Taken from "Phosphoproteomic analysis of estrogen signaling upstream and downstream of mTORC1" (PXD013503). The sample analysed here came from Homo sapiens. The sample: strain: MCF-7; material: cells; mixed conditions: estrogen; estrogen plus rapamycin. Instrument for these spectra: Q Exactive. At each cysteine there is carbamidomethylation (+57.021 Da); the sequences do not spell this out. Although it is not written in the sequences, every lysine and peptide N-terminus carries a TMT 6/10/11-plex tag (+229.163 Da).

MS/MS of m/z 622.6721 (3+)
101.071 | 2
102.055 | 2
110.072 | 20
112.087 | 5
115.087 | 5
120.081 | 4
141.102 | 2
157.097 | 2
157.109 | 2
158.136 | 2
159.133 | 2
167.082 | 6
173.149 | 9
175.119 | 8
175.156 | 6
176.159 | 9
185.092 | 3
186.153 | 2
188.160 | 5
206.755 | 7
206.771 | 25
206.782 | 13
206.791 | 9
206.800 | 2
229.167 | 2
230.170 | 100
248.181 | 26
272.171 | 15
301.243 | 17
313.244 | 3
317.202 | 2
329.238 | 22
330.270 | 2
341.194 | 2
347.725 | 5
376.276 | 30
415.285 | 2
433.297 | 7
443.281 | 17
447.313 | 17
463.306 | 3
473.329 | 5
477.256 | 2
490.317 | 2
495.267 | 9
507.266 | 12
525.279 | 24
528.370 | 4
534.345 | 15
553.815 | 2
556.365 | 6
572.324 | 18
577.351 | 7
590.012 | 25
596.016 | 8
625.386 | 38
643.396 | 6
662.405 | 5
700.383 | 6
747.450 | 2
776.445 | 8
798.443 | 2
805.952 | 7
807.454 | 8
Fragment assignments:
- 376.276: y1
- 447.313: y2
- 534.345: y3
- 662.405: y4
- 776.445: y5
- 572.324: y8(2+)
- 329.238: b1
- 443.281: b2
- 556.365: b3
- 625.386: b4-H3PO4
- 553.815: b8-H3PO4(2+)
- 301.243: a1
- 415.285: a2
- 528.370: a3
- 590.012: p-H3PO4(3+)
- 101.071: immonium Q
- 112.087: immonium R-NH3
- 230.170: intact tag
Sequence: VNLS[+79.9663]PNRNQSAK
Confidence in the match: 0.99
Elemental formula: C70[13C]8H135N22[15N]2O26P | Precursor error: +1.0 ppm | Backbone bonds with an ion: 9 of 11 | Protein match: Insulin receptor substrate 1 (IRS1, P35568) | Stretches of unproven order: P5-R7